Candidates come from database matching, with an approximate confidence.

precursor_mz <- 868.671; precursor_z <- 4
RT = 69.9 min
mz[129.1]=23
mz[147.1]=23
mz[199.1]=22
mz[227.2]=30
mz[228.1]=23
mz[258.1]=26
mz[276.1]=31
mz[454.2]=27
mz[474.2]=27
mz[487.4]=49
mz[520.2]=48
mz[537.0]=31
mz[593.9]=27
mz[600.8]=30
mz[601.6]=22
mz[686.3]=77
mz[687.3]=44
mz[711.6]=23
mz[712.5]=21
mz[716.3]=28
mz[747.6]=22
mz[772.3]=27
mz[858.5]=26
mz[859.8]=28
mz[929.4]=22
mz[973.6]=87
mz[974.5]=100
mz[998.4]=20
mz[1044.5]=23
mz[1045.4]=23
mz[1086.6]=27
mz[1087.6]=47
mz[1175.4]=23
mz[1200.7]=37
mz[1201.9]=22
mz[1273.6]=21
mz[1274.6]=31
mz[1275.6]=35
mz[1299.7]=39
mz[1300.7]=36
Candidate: VAHVLPVEQVQVPEPESSELEMDDQPDAQQK 0.90
Chemical formula: C148H235N39O55S; Backbone bonds with an ion: 12 of 30; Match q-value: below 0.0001; Taxon: Xenopus laevis; Precursor neutral mass: 3470.655 Da; Stretches of unproven order: V1-L5, P6-V7, E8-Q9, P13-E21, D24-Q25, P26-D27, A28-Q30
Explained peaks: 147.1 is y1 +K | 474.2 is y4 +AQQ | 686.3 is y6 +PD | 929.4 is y8 +DQ | 1044.5 is y9 +D | 1175.4 is y10 +M | 520.2 is b5 | 716.3 is b7 +PV | 973.6 is b9 +EQ | 487.4 is b9(2+) | 537.0 is b10(2+) +V | 600.8 is b11(2+) +Q | 1299.7 is b12 +V | 129.1 is y1-H2O | 258.1 is y2-NH3 | 1200.7 is b11 or y21(2+) | 687.3 is y6 iso1 | 1300.7 is b12 iso1

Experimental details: Species of origin: Xenopus laevis. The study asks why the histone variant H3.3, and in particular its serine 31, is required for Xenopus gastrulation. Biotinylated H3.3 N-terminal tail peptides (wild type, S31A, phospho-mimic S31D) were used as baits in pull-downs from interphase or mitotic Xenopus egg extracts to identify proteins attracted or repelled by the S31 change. Recorded for this sample: material: egg extract; extract: biotinylated H3.3 N-terminal tail peptide pull-down, streptavidin beads. Enzyme: trypsin. Fragmentation by HCD; spectra measured on Orbitrap Fusion. Fragment masses are of low resolution, good to about 0.5 m/z.